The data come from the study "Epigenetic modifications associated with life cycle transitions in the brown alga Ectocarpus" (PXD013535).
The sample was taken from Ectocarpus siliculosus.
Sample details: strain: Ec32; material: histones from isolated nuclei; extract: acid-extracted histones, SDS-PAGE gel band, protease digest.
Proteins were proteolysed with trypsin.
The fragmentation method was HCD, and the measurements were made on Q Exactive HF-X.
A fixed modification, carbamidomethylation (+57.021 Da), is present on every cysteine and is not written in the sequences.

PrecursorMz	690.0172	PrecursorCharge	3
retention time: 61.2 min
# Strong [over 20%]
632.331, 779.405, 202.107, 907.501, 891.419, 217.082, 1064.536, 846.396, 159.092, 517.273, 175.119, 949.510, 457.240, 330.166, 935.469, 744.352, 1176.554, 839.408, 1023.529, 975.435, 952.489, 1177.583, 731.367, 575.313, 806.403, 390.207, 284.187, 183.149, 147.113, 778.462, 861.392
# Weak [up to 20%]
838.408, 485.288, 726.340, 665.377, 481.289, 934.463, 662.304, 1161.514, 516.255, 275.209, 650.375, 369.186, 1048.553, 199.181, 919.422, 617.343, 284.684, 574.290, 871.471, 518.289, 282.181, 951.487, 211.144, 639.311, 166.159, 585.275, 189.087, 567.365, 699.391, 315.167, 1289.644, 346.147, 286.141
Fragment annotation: 147.113 [y1+], 275.209 [y2+], 286.141 [LDG internal], 315.167 [b3+], 390.207 [y8++], 457.240 [b5+], 518.289 [y5+], 575.313 [y6+], 632.331 [y7+], 639.311 [b7-H2O+], 726.340 [b8-H2O+], 744.352 [b8+], 779.405 [y8+], 806.403 [y16++], 891.419 [b9+], 949.510 [y10+], 1064.536 [y11+], 1176.554 [b12+], 1289.644 [b13+]
Rank 1: KDAAAP[+15.9949]SSFLDGLFGGGGEKK
P(correct): 70%
Neutral mass: 2067.030 Da